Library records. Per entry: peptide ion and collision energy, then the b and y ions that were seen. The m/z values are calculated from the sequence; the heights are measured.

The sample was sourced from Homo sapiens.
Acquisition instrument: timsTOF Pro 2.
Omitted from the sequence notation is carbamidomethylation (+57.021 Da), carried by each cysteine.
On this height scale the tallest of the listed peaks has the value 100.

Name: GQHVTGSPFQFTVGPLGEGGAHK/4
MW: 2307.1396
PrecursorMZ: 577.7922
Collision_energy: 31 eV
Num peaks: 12
323.146 74 b3
422.215 29 b4
469.252 52 y5
520.251 56 b10++
580.284 15 b6
598.294 36 y6
655.316 73 y7
667.316 50 b7
865.453 35 y9
911.437 100 b9
922.474 67 y10
1021.543 16 y11

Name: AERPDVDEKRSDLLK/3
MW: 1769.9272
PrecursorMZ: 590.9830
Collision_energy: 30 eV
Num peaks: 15
357.188 100 b3
373.281 43 y3
430.272 90 y7++
454.241 52 b4
494.793 46 y8++
569.268 11 b5
601.841 58 y10++
699.834 13 b12++
707.880 44 y12++
731.441 20 y6
756.376 70 b13++
783.363 52 b7
812.918 83 b14++
859.536 42 y7
912.406 12 b8

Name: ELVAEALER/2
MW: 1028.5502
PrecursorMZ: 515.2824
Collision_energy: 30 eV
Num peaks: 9
243.134 36 b2
304.162 17 y2
342.202 18 b3
417.246 13 y3
488.283 60 y4
617.325 52 y5
688.362 100 y6
787.431 55 y7
900.515 7 y8

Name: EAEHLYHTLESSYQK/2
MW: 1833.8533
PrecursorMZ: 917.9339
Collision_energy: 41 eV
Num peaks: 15
275.171 32 y2
467.188 59 b4
580.273 75 b5
612.299 64 y5
741.341 32 y6
743.336 29 b6
880.395 15 b7
955.473 53 y8
981.442 36 b8
1092.532 29 y9
1094.526 30 b9
1223.569 40 b10
1255.595 15 y10
1368.679 44 y11
1560.697 100 b13

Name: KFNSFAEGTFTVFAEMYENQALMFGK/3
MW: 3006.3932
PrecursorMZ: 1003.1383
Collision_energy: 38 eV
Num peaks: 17
351.203 96 y3
477.246 42 b4
482.243 27 y4
595.327 63 y5
600.790 60 y10++
615.793 77 b11++
666.364 100 y6
774.380 88 b14++
794.423 90 y7
904.422 56 b16++
908.466 19 y8
1037.508 42 y9
1050.475 42 b18++
1200.572 75 y10
1207.044 85 b21++
1329.647 54 b12
1331.612 83 y11

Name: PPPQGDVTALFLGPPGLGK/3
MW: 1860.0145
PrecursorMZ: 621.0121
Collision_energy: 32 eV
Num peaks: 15
317.218 24 y3
420.224 26 b4
471.293 39 y5
477.246 27 b5
535.324 40 y11++
568.345 31 y6
592.273 47 b6
625.367 100 y7
691.341 30 b7
738.451 60 y8
792.389 72 b8
863.426 64 b9
976.510 27 b10
998.603 28 y10
1123.578 100 b11

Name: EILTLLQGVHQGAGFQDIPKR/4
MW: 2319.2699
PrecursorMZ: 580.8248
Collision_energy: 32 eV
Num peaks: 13
400.267 88 y3
452.256 50 y7++
457.266 10 b4
513.351 86 y4
628.378 100 y5
756.436 68 y6
904.471 12 b17++
932.513 11 y17++
960.526 11 y8
1031.563 35 y9
1088.585 40 y10
1216.643 49 y11
1353.702 20 y12

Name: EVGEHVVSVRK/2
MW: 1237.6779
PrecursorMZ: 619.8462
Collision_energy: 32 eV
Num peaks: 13
286.140 17 b3
303.214 30 y2
489.314 75 y4
552.241 100 b5
588.383 33 y5
651.310 59 b6
687.451 68 y6
750.378 9 b7
824.510 49 y7
837.410 39 b8
953.553 50 y8
1010.574 35 y9
1092.580 41 b10

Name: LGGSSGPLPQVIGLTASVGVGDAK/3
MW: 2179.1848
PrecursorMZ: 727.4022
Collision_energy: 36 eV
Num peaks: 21
333.177 41 y3
390.198 41 y4
402.198 100 b5
459.220 37 b6
489.267 73 y5
509.282 36 y11++
546.288 49 y6
645.357 34 y7
669.357 66 b8
732.389 68 y8
756.425 19 y16++
766.409 83 b9
803.426 63 y9
890.004 61 y19++
894.468 93 b10
904.473 56 y10
993.536 39 b11
1074.579 56 y12
1163.642 36 b13
1187.663 78 y13
1286.731 47 y14

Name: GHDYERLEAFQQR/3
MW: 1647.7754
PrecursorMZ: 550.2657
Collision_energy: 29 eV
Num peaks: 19
303.178 10 y2
310.115 24 b3
379.664 44 b6++
431.236 43 y3
446.238 9 y7++
473.178 29 b4
500.728 38 b8++
524.288 100 y8++
536.246 23 b9++
578.305 45 y4
588.810 48 y9++
609.781 63 b10++
649.342 46 y5
670.341 85 y10++
727.855 52 y11++
778.384 30 y6
796.384 17 y12++
891.468 35 y7
1071.485 10 b9

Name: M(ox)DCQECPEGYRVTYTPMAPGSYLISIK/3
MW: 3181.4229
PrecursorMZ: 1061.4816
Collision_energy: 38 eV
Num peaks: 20
263.070 35 b2
423.100 16 b3
638.852 62 y12++
680.201 100 b5
689.376 76 y13++
821.818 57 b13++
840.232 78 b6
949.016 34 y17++
953.874 16 b15++
977.567 85 y9
1048.604 31 y10
1066.327 46 b8
1103.439 32 b18++
1172.106 43 y21++
1180.476 76 b20++
1252.122 56 y22++
1276.697 15 y12
1377.745 54 y13
1418.608 38 b24++
1460.688 41 y25++

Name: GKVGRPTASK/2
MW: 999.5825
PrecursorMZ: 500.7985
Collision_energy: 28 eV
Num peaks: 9
234.145 79 y2
285.192 73 b3
498.315 38 b5
503.282 100 y5
659.383 46 y6
716.405 65 y7
767.452 76 b8
815.473 16 y8
854.484 21 b9

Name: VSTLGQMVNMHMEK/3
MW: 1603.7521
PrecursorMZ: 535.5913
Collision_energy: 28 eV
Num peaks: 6
407.196 64 y3
544.255 94 y4
602.767 100 y10++
675.295 26 y5
888.407 26 y7
1019.447 20 y8